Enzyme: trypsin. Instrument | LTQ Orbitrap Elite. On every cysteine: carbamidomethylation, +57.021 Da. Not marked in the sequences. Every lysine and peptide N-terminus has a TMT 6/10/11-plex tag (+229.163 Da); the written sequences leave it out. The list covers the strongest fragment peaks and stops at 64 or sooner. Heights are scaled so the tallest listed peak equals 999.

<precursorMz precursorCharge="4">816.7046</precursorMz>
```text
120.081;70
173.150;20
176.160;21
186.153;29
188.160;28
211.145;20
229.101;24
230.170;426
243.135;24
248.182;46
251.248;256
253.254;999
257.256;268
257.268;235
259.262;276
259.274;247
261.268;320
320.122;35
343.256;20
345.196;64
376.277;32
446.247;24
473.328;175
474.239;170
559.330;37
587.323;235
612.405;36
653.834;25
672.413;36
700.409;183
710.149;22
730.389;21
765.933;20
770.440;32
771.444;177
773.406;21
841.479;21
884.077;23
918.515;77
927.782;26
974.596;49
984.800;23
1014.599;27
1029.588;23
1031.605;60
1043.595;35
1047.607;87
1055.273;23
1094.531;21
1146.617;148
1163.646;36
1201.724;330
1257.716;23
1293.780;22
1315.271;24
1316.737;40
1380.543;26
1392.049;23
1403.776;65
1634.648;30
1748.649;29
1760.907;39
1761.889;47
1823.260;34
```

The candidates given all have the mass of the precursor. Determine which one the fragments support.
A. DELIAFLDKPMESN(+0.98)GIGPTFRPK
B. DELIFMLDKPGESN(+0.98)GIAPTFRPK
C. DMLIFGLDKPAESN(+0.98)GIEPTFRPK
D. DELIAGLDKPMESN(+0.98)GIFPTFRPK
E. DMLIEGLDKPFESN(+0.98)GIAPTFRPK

Answer: A (DELIAFLDKPMESN(+0.98)GIGPTFRPK).

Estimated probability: 98%
Ions assigned:
* 376.28 = y1
* 473.33 = y2
* 974.60 = y6
* 1201.72 = y9
* 1316.74 = y10
* 1403.78 = y11
* 1760.91 = y14
* 345.20 = b1
* 474.24 = b2
* 587.32 = b3
* 700.41 = b4
* 771.44 = b5
* 918.52 = b6
* 1031.61 = b7
* 1146.62 = b8
* 612.41 = y3-17
* 1014.60 = y7-17
* 446.25 = a2
* 559.33 = a3
* 672.41 = a4
* 120.08 = imm(F)
* 230.17 = cleaved tag